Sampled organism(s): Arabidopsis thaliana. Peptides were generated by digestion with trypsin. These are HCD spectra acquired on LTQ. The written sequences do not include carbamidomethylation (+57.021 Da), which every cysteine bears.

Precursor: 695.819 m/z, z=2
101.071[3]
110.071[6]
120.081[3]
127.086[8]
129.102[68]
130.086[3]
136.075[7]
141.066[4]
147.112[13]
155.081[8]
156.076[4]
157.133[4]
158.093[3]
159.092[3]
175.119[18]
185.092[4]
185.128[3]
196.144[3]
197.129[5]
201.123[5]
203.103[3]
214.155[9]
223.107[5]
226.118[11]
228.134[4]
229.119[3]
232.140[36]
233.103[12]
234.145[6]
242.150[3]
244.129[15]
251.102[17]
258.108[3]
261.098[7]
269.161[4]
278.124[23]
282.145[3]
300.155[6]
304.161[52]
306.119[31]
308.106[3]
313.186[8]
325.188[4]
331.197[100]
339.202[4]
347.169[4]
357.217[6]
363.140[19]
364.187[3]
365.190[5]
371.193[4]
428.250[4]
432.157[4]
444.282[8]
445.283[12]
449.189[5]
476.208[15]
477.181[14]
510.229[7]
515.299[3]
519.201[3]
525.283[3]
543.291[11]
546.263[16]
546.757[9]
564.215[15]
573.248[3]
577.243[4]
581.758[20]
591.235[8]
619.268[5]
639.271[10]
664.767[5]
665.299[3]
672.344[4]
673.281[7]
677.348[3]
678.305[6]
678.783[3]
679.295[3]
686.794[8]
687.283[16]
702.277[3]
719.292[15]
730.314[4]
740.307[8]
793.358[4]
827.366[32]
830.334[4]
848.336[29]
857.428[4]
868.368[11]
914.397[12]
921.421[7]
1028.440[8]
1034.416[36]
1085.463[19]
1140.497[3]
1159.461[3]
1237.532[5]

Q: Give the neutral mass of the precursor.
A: The expression (m/z − 1.00728) × 2 evaluates to 1389.623 Da.

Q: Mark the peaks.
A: 175.119 is y1 +R; 304.161 is y2 +E; 476.208 is y4 +GD; 591.235 is y5 +D; 719.292 is y6 +Q; 848.336 is y7 +E; 1034.416 is y8 +W; 581.758 is y9(2+) +K; 639.271 is y10(2+) +D; 229.119 is b2 +LD; 543.291 is b4 +KW; 158.093 is y1-NH3; 573.248 is y9-NH3(2+); 339.202 is b3-H2O; 525.283 is b4-H2O; 201.123 is a2; 515.299 is a4; 101.071 is immonium Q; 159.092 is immonium W

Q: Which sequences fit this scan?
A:
1. LDKWEQDGDER, probability 0.99

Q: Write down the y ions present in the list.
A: y1, y2, y4, y5, y6, y7, y8, y9 and y10.

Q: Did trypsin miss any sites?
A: Missed after K3; count 1.